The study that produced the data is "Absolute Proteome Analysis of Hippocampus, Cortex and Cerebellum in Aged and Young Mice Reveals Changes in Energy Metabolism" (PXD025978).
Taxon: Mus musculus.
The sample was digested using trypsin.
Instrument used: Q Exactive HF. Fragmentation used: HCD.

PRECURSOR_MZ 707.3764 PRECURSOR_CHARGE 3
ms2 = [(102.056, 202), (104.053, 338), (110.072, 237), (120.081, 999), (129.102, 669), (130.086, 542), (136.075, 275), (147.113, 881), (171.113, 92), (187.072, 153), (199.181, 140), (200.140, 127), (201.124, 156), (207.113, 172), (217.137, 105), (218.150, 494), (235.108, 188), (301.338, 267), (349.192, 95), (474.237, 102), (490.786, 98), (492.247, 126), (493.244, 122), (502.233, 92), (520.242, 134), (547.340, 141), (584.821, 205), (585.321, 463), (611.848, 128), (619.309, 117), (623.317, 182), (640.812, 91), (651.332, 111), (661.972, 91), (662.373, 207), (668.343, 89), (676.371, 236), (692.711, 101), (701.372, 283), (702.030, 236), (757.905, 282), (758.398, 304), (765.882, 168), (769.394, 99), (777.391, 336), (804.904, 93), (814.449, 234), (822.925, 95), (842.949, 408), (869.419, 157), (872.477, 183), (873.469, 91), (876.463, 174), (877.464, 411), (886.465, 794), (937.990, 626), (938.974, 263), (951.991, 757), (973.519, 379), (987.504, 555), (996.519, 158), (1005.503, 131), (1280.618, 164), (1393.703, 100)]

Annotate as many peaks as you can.
m/z 102.056: Imm-E
m/z 104.053: Imm-M
m/z 129.102: y1-H2O
m/z 130.086: y1-NH3
m/z 136.075: Imm-Y
m/z 147.113: y1
m/z 171.113: LG internal
m/z 187.072: EG internal
m/z 199.181: a2
m/z 200.140: y2-H2O
m/z 201.124: y2-NH3
m/z 218.150: y2
m/z 349.192: y3
m/z 490.786: b9(2+)
m/z 493.244: y5
m/z 611.848: b11(2+)
m/z 668.343: y12-H2O(2+)
m/z 676.371: b12(2+)
m/z 701.372: precursor-H2O(3+)
m/z 757.905: b13(2+)
m/z 769.394: y7
m/z 804.904: y15(2+)
m/z 814.449: b14(2+)
m/z 842.949: b15(2+)
m/z 869.419: y16(2+)
m/z 877.464: b16-H2O(2+)
m/z 886.465: b16(2+)
m/z 938.974: y17-NH3(2+)
m/z 951.991: b17(2+)
m/z 987.504: b18(2+)

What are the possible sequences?
IIREGPTGRLEEYLGSMAK (prob. 99%)
Another precursor seems to contribute: FSEDLHLSSTEVDDMIRK, 3+, precursor 708.01. Ions: b2 235.108, y4 547.340, y6 777.391, y7 876.463, y8 1005.503, y11 1280.618, y12 1393.703